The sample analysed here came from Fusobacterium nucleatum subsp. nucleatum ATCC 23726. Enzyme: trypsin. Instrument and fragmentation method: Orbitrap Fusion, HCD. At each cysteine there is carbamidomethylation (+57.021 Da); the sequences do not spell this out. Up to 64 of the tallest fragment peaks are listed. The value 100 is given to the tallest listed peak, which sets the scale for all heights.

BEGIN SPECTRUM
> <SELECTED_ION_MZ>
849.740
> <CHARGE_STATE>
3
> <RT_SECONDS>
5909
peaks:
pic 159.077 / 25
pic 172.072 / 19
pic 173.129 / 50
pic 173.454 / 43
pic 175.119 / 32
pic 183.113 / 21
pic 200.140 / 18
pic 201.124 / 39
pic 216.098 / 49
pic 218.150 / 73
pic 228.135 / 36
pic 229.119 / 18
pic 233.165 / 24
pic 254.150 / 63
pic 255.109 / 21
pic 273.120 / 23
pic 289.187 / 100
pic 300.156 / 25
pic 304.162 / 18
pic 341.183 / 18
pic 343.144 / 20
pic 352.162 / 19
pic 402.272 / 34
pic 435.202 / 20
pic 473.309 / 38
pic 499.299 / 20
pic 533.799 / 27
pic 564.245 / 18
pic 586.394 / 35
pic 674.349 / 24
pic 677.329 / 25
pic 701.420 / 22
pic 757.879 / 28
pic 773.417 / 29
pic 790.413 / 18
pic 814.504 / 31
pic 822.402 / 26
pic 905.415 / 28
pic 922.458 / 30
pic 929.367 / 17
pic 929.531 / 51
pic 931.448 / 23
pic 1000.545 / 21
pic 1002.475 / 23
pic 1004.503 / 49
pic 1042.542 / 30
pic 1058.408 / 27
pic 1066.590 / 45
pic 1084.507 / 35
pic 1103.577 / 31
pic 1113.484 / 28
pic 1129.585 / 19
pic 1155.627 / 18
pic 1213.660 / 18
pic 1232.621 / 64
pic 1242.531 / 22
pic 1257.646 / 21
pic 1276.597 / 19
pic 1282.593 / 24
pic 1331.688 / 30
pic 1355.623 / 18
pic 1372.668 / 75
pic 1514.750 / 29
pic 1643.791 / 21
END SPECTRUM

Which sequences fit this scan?
ASINGTCSIEGDEFHDIDIAIAAK
Match confidence: secure
Not ruled out: none in contention

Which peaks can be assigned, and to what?
218.150,y2
289.187,y3
402.272,y4
473.309,y5
586.394,y6
701.420,y7
814.504,y8
929.531,y9
1066.590,y10
533.799,y10++
1213.660,y11
1514.750,y14
757.879,y14++
1643.791,y15
822.402,y15++
922.458,y17++
1002.475,y18++
159.077,b2
200.140,y2-H2O
201.124,y2-NH3
254.150,b3-H2O
255.109,int NGT-H2O
273.120,int NGT
300.156,int IEG

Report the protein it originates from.
Glutaconate CoA-transferase subunit A (gctA, D5RC25), residues 184 to 207.

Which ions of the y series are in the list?
y2, y3, y4, y5, y6, y7, y8, y9, y10, y11, y14, y15, y17 and y18.